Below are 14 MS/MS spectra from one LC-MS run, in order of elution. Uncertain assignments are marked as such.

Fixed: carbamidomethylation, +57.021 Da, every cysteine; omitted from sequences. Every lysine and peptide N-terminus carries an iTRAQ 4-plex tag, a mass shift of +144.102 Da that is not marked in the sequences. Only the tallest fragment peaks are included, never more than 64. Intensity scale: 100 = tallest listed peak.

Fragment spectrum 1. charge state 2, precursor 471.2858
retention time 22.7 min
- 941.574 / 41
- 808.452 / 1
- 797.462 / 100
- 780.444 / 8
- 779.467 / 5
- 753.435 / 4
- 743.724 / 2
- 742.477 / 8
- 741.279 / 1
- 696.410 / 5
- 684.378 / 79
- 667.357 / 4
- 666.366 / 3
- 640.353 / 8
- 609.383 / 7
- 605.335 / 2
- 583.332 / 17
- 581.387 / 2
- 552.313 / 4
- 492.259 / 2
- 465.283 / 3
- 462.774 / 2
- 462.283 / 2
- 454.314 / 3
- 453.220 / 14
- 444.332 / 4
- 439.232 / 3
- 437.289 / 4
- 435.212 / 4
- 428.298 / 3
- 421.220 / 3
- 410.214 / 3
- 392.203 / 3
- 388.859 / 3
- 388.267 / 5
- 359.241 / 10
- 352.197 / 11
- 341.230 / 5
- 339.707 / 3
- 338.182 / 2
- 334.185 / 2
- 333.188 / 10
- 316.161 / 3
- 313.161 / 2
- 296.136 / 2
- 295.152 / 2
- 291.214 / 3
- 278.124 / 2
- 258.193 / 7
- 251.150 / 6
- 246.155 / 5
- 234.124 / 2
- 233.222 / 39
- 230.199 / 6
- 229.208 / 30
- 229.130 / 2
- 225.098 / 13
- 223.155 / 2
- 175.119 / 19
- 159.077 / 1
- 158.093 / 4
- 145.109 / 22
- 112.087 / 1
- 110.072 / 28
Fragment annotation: H immonium = 110.072, R-NH3 immonium = 112.087, whole tag = 145.109, y1-NH3 = 158.093, int. SA = 159.077, y1 = 175.119, int. IH-CO = 223.155, int. HS = 225.098, y2-NH3 = 229.130, a1 = 230.199, y2 = 246.155, int. IH = 251.150, b1 = 258.193, int. HSA-H2O = 278.124, int. HSA = 296.136, y3-NH3 = 316.161, y3 = 333.188, int. TIH-H2O = 334.185, int. IHS = 338.182, b5-H2O^2+ = 339.707, b2-H2O = 341.230, int. TIH = 352.197, b2 = 359.241, int. TIHS = 439.232, a3 = 444.332, y4-NH3 = 453.220, b3-H2O = 454.314, p-H2O^2+ = 462.283, p-NH3^2+ = 462.774, a4 = 581.387, y5 = 583.332, b4 = 609.383, y6-H2O = 666.366, y6-NH3 = 667.357, y6 = 684.378, b5 = 696.410
Peptide: ITIHSAR, 95%
Mods: only the fixed ones; Elemental formula: C38[13C]3H72N13[15N]O11; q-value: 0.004; Protein: Small ribosomal subunit protein uS3 (rpsC, Q5F5T3)

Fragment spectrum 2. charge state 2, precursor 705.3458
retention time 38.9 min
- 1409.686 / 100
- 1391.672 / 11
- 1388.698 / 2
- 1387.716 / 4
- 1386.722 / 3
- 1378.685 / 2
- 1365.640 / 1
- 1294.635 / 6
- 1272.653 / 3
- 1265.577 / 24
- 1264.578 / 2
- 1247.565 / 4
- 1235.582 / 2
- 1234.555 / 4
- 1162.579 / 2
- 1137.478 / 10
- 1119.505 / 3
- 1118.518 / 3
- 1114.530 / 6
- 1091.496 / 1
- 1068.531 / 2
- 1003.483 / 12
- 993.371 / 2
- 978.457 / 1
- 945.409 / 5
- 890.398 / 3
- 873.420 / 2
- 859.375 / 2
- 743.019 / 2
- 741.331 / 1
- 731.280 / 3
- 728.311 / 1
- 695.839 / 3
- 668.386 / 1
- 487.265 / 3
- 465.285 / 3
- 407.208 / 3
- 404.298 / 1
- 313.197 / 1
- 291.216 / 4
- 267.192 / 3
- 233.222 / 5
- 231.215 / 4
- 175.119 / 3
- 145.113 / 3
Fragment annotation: y1 = 291.216, b2 = 407.208, y3 = 465.285, y7 = 890.398, b7 = 945.409, y8 = 1003.483, y9 = 1118.518, p = 1409.686
Peptide: FDLSNSDSSK and a sodium ion in place of a proton (+21.982 Da), position not fixed by the fragments, 40%

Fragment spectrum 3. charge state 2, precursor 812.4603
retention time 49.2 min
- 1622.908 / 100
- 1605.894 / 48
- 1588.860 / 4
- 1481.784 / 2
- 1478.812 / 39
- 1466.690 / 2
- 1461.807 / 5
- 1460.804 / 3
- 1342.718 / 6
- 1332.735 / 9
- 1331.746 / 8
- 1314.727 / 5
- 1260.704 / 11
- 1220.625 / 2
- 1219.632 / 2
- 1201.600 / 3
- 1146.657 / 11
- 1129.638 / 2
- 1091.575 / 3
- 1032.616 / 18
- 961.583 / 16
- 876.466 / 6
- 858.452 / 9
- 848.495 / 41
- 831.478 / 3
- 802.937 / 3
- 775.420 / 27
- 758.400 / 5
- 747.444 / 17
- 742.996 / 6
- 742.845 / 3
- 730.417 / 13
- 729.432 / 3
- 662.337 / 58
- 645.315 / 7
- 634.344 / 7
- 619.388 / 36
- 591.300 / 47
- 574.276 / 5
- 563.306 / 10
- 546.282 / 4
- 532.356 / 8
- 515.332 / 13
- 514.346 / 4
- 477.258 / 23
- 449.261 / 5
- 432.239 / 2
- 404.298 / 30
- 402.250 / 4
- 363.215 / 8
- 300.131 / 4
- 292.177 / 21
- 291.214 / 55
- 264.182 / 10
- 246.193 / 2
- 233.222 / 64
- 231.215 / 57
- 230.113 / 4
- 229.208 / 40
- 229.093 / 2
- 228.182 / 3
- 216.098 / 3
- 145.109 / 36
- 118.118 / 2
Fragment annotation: whole tag = 145.109, int. QS = 216.098, int. NN = 229.093, int. TQ = 230.113, a1 = 264.182, y1 = 291.214, b1 = 292.177, int. ANN = 300.131, b2 = 363.215, y2 = 404.298, a3 = 449.261, b3 = 477.258, y3-H2O = 514.346, y3-NH3 = 515.332, y3 = 532.356, a4 = 563.306, b4-NH3 = 574.276, b4 = 591.300, y4 = 619.388, a5 = 634.344, b5-NH3 = 645.315, b5 = 662.337, y5-H2O = 729.432, y5-NH3 = 730.417, y5 = 747.444, b6-NH3 = 758.400, b6 = 775.420, y6 = 848.495, b7-H2O = 858.452, b7 = 876.466, y7 = 961.583, y8 = 1032.616, y9-NH3 = 1129.638, y9 = 1146.657, b10-H2O = 1201.600, y10 = 1260.704, y11 = 1331.746, p = 1622.908
Peptide: FANNALTQSQIK at M+1, 99%
Mods: only the fixed ones; Elemental formula: C66[13C]6H119N19[15N]2O21; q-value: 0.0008

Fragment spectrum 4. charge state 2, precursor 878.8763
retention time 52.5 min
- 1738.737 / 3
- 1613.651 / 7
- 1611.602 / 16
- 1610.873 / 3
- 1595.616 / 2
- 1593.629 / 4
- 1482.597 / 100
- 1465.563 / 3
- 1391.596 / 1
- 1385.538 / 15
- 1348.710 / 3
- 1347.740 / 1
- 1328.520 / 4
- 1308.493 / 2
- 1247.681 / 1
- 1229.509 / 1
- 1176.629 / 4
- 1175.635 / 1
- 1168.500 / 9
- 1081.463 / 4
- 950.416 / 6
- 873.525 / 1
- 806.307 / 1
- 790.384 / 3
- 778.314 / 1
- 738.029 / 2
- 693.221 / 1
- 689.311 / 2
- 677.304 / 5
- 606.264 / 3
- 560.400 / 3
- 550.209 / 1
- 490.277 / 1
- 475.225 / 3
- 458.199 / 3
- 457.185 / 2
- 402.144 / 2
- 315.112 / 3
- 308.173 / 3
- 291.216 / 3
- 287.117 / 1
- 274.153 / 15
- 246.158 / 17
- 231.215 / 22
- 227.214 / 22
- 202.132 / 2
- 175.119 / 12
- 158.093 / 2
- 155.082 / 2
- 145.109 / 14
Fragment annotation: whole tag = 145.109, int. PG = 155.082, y1-NH3 = 158.093, y1 = 175.119, a1 = 246.158, b1 = 274.153, int. PGC = 315.112, int. PGCS = 402.144, y4-NH3 = 458.199, y4 = 475.225, y5 = 606.264, y6 = 677.304, y7 = 790.384, y8 = 950.416, y9 = 1081.463, y10 = 1168.500, y11 = 1328.520, y12 = 1385.538, y13-NH3 = 1465.563, y13 = 1482.597
Peptide: EPGCSMCLAMNADR at M+1, 99%
Mods: only the fixed ones; Elemental formula: C65[13C]3H114N21[15N]O24S4; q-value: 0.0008; Protein: 3-isopropylmalate dehydratase large subunit (leuC, Q5F8T1)

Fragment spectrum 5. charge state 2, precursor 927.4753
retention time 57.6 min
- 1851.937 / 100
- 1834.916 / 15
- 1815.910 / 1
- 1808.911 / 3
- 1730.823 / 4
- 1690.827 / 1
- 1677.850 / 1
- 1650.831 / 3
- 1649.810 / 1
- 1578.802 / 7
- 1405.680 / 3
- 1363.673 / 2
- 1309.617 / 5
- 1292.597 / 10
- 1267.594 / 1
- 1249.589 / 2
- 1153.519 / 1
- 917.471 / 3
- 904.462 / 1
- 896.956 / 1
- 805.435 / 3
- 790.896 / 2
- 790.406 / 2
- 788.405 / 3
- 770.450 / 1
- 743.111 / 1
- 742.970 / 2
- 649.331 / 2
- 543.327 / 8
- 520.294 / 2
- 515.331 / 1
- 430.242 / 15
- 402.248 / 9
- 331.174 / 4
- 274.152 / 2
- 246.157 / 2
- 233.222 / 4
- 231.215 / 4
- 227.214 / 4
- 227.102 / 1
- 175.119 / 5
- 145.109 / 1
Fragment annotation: whole tag = 145.109, y1 = 175.119, a1 = 246.157, b1 = 274.152, b2 = 331.174, a3 = 402.248, b3 = 430.242, a4 = 515.331, y4 = 520.294, b4 = 543.327, y5 = 649.331, y6-NH3 = 788.405, y6 = 805.435, p-H2O^2+ = 917.471, y10-NH3 = 1292.597, y10 = 1309.617, y11-NH3 = 1405.680, y13 = 1578.802, p = 1851.937
Peptide: EGVLPEYDRETMLR at M+2, 99%
Mods: only the fixed ones; Elemental formula: C77[13C]3H130N21[15N]O26S; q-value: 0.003

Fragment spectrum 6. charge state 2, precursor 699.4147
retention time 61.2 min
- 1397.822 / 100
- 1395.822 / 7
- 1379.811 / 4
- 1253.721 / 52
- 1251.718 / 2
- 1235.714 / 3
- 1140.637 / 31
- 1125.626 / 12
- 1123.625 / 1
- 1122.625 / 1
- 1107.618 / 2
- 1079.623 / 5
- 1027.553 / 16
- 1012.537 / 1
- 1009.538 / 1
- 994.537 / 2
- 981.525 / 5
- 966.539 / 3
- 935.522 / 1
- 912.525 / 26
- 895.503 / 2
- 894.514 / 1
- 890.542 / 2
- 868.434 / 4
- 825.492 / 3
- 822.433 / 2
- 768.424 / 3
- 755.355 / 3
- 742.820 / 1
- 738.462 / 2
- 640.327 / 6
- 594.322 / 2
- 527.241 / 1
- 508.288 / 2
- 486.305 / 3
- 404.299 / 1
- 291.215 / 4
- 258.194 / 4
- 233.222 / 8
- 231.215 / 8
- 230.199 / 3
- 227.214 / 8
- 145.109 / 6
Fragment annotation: nothing assigned
Peptide: not identified

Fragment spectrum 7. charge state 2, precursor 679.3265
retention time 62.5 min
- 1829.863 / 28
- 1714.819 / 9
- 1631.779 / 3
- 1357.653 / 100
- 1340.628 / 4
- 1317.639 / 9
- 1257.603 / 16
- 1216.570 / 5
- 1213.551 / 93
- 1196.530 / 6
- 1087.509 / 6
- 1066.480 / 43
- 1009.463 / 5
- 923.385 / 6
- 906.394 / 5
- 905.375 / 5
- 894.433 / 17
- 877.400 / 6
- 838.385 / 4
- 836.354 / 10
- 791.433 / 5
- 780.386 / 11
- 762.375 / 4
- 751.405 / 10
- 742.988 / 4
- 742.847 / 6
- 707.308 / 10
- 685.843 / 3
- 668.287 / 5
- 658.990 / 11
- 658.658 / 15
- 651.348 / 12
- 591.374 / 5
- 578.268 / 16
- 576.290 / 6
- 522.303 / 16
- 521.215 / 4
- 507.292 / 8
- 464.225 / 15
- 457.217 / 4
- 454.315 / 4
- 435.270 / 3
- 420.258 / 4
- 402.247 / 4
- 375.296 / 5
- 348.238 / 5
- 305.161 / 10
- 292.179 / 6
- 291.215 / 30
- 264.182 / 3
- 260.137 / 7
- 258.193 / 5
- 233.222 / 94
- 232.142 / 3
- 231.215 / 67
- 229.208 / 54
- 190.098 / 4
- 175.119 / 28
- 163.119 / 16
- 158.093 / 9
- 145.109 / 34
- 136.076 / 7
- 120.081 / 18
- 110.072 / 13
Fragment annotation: F immonium = 120.081, whole tag = 145.109, y1-NH3 = 158.093, y1 = 175.119, a1 = 264.182, b1 = 292.179, y2-NH3 = 305.161, y3 = 435.270, b3 = 464.225, y4 = 522.303, b4 = 578.268, y5 = 651.348, b5 = 707.308, y6-H2O = 762.375, y6 = 780.386, b6 = 836.354, y7-NH3 = 877.400, y7 = 894.433, b7-H2O = 905.375, b7 = 923.385, y8 = 1009.463, y9 = 1066.480, p = 1357.653
Peptide: FGN[+0.9840]NEESLFR, 99%
Mods: deamidation on N3; Elemental formula: C57[13C]3H88N15[15N]O20; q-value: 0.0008; Protein: Pilus assembly protein PilW (NGO_0454, Q5F9E4)

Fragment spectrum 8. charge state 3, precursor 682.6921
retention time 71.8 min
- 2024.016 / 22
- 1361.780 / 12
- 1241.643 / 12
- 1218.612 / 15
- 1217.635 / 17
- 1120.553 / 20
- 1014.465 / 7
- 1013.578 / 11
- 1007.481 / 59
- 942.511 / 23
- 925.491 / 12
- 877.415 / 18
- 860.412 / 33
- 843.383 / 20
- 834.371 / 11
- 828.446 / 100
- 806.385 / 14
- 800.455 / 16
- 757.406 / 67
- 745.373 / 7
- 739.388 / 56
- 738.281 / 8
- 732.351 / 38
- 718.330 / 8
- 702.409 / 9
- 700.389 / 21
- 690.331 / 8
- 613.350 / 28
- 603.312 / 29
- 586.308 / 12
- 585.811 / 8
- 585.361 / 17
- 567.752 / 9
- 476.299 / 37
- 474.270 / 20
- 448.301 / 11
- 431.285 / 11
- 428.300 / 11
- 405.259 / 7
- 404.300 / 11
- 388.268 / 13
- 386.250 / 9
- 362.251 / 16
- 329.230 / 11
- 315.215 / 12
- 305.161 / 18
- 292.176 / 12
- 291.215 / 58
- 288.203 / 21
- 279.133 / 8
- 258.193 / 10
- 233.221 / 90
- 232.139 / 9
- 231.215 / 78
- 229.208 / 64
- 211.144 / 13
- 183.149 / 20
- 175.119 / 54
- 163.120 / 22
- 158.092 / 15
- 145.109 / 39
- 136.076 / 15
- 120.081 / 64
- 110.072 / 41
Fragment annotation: H immonium = 110.072, F immonium = 120.081, whole tag = 145.109, y1-NH3 = 158.092, y1 = 175.119, int. PL-CO = 183.149, int. PL = 211.144, b1 = 258.193, y2 = 288.203, b2 = 329.230, a3 = 448.301, y4 = 474.270, b3 = 476.299, a4 = 585.361, y5 = 603.312, b4 = 613.350, b5 = 700.389, y6 = 732.351, b6-H2O = 739.388, b6 = 757.406, a7 = 800.455, b14-NH3^2+ = 806.385, b7 = 828.446, y7-NH3 = 843.383, y7 = 860.412, b8 = 925.491, y8 = 1007.481, y9 = 1120.553, y10 = 1217.635
Peptide: LAFHSGAPLFQEEGELR at M+1, 99%
Mods: only the fixed ones; Elemental formula: C90[13C]3H141N24[15N]O27; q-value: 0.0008

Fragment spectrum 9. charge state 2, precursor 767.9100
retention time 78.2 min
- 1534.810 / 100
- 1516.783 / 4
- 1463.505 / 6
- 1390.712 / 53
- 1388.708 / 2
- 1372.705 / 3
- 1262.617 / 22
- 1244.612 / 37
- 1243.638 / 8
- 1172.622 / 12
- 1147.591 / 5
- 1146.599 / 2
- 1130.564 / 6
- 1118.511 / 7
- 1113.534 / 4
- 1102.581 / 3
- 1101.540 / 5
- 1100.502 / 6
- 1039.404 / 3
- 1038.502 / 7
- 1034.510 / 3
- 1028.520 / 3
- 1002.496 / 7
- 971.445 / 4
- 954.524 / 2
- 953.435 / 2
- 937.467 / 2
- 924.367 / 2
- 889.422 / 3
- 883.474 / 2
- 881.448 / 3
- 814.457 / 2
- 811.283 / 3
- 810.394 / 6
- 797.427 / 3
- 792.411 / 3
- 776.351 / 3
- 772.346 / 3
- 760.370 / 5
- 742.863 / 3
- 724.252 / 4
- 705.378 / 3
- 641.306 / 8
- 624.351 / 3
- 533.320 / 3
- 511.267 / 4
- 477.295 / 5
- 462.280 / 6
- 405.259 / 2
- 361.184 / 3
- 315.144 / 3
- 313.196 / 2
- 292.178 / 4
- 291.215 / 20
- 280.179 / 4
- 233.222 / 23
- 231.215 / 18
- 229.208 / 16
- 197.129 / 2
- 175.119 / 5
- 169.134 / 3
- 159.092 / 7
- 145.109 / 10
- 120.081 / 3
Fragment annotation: F immonium = 120.081, whole tag = 145.109, y1 = 291.215, b1 = 292.178, y5-NH3^2+ = 361.184, b2 = 405.259, b3 = 533.320, y4 = 624.351, b5 = 797.427, y6 = 889.422, y7 = 1002.496, y8-NH3 = 1113.534, y8 = 1130.564, y9 = 1243.638, b9 = 1244.612, p = 1534.810
Peptide: FLQLENAFDK, carrying a sodium ion in place of a proton (+21.982 Da) at an undetermined site, 90%
Protein: DNA-directed RNA polymerase subunit beta (rpoB, Q5F5R5)

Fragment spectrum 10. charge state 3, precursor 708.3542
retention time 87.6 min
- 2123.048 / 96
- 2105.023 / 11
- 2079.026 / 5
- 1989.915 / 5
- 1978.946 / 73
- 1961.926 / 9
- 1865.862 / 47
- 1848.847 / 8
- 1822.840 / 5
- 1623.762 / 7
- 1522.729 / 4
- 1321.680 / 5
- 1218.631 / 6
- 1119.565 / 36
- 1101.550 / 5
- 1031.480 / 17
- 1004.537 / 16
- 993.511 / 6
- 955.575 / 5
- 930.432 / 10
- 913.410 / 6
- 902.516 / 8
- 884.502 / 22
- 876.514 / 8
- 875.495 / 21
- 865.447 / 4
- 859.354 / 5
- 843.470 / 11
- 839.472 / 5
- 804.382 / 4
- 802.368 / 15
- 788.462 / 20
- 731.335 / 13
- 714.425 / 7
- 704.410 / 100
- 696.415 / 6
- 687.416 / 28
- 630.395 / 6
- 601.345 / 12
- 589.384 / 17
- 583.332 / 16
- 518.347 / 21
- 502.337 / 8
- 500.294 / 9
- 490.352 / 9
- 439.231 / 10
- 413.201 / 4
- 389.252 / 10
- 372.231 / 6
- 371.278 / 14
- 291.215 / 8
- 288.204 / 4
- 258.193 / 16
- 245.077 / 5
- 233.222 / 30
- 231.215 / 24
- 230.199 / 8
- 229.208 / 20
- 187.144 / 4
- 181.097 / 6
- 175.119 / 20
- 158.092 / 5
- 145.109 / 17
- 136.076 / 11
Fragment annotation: Y immonium = 136.076, whole tag = 145.109, y1-NH3 = 158.092, y1 = 175.119, a1 = 230.199, b1 = 258.193, b2 = 372.231, y3 = 439.231, b3 = 500.294, b4-H2O = 583.332, b4 = 601.345, b5-H2O = 696.415, b5 = 714.425, y5 = 731.335, y6 = 802.368, b6 = 865.447, y7-NH3 = 913.410, y7 = 930.432, b7 = 993.511, y8 = 1031.480, b10 = 1321.680, y12 = 1522.729, y13 = 1623.762, y15-NH3 = 1848.847, y15 = 1865.862, p = 2123.048
Peptide: LNQTIEQVTQAYETYR with a sodium ion in place of a proton (+21.982 Da) (unlocalised), 90%
Protein: Valine--tRNA ligase (valS, Q5F5W0)

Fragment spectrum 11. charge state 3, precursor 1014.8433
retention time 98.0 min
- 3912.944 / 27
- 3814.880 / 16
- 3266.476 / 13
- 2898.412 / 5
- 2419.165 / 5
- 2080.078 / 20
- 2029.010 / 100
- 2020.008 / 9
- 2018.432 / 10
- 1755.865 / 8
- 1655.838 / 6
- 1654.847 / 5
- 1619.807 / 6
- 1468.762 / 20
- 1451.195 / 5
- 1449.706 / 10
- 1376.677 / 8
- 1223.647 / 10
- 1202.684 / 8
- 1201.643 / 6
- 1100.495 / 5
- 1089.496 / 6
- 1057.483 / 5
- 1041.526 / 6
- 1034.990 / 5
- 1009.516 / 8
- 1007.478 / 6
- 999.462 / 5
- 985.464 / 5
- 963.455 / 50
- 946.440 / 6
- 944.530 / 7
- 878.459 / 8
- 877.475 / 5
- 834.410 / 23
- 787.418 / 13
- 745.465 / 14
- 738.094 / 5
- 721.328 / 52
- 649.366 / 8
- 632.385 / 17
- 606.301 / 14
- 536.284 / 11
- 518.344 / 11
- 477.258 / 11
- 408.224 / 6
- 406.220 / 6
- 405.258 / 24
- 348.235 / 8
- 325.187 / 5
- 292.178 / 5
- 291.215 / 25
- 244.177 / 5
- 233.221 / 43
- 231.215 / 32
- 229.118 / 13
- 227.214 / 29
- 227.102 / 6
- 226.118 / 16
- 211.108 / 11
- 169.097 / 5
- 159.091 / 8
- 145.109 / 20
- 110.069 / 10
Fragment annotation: whole tag = 145.109, W immonium = 159.091, y1 = 291.215, b1 = 292.178, int. PQV = 325.187, y2 = 348.235, y3 = 405.258, b2 = 406.220, b3 = 477.258, y4 = 518.344, b4 = 606.301, y5 = 632.385, b5 = 721.328, y6 = 745.465, b6 = 834.410, b7 = 963.455, y10 = 1223.647, y13 = 1468.762, y14 = 1654.847, y14 isotope = 1655.838, y18 = 2080.078
Peptide: FNAEDIEPQVTWGTSPEMVLNIGGK, carrying a sodium ion in place of a proton (+21.982 Da) at an undetermined site, 90%
Protein: 3-isopropylmalate dehydratase large subunit (leuC, Q5F8T1)

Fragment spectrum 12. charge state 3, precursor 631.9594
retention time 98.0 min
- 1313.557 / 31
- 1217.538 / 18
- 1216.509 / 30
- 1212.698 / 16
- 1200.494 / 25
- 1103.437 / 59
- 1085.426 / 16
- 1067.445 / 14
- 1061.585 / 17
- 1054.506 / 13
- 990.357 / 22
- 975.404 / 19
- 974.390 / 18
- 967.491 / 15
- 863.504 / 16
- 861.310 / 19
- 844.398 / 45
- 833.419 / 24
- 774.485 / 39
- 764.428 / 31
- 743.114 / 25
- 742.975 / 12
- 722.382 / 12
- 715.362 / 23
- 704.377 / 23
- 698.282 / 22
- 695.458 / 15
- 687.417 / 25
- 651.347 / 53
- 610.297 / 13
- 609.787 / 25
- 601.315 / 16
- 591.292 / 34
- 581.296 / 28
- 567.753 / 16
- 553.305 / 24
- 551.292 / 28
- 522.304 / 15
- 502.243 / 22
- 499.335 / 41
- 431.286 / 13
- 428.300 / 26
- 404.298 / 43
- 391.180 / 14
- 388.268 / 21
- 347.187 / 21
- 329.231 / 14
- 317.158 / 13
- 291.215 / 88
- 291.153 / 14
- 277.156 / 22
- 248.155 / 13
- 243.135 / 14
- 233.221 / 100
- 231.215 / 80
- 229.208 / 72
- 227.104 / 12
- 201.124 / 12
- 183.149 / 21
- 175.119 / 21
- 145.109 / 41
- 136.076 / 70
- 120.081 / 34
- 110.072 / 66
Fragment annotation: H immonium = 110.072, F immonium = 120.081, Y immonium = 136.076, whole tag = 145.109, y2-H2O = 201.124, a1 = 248.155, b4^2+ = 291.153, b2 = 347.187, a4 = 553.305, b4 = 581.296, b9^2+ = 609.787, y7 = 974.390, y8-H2O = 1085.426, y8 = 1103.437, y9 = 1216.509, y10 = 1313.557
Peptide: MAPHPLEFEMYYSL + a sodium ion in place of a proton (+21.982 Da) (site open), 40%

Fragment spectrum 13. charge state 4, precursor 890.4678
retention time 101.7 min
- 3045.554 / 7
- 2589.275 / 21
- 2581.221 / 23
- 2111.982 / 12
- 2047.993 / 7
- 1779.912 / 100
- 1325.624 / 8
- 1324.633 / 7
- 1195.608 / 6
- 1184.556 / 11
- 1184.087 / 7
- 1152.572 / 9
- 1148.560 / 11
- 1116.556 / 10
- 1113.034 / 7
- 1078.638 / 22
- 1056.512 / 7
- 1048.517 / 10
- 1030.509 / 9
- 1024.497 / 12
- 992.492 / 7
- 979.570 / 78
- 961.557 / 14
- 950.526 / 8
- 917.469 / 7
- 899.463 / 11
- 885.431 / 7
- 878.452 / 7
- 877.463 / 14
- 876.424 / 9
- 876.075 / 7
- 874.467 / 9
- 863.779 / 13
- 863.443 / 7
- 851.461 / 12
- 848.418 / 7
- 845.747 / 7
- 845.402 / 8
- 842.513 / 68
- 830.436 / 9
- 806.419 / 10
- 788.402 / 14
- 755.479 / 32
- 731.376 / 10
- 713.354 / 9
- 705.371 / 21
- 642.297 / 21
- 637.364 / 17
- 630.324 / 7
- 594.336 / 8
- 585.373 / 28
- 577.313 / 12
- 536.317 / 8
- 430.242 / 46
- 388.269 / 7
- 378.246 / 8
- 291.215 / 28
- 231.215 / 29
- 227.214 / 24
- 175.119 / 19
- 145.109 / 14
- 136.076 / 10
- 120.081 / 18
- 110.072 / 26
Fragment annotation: H immonium = 110.072, F immonium = 120.081, whole tag = 145.109, y1 = 175.119, y7^2+ = 378.246, b3 = 430.242, b4 = 577.313, y5 = 585.373, b5 = 705.371, y7 = 755.479, b6-H2O = 788.402, b6 = 806.419, y8 = 842.513, b7 = 877.463, y9-H2O = 961.557, y9 = 979.570, b8 = 1024.497, y10 = 1078.638, b17^2+ = 1113.034, b18^2+ = 1148.560, b19^2+ = 1184.087, b16-CH4SO = 2047.993, b16 = 2111.982
Peptide: GLDFQTAM[+15.9949]QEEEGNKEIAAIVHSGLPTLVR at M+1, 99%
Mods: oxidation on M8; Elemental formula: C149[13C]6H253N41[15N]2O50S; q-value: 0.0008

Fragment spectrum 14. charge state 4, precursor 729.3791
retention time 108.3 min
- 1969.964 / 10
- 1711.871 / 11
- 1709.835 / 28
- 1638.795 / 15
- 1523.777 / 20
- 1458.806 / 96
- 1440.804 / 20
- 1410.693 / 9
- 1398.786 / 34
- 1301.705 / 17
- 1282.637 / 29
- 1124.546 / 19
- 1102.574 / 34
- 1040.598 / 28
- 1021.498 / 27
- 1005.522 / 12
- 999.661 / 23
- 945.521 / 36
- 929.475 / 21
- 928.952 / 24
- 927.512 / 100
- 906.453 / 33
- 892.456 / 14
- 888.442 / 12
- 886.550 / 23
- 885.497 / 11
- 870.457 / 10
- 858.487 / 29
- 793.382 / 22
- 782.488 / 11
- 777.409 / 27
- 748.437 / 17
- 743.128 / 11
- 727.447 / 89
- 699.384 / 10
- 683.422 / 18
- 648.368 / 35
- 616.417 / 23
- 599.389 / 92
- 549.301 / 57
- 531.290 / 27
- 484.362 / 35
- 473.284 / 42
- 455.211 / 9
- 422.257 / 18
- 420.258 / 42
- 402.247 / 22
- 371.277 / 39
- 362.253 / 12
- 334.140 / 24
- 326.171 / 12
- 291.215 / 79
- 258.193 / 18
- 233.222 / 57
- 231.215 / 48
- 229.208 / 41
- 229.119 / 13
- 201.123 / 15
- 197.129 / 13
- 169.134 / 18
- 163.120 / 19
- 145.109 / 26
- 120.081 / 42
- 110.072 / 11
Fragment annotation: nothing assigned
Peptide: no confident match

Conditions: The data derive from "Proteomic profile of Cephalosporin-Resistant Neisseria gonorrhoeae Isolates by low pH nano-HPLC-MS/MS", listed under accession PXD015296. The sample was taken from Neisseria gonorrhoeae. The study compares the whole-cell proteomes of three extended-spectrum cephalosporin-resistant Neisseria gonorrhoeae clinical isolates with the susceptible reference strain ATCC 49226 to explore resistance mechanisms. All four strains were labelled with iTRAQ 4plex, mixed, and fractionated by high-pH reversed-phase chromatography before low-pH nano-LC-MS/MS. Sample conditions: material: cells; medium: GC agar; time: 20 h growth; extract: whole-cell lysate, tryptic peptides; itraq channels: reference strain ATCC 49226 (114) and three cephalosporin-resistant clinical isolates (115, 116, 117). Cleavage enzyme: trypsin. Acquired on Q Exactive.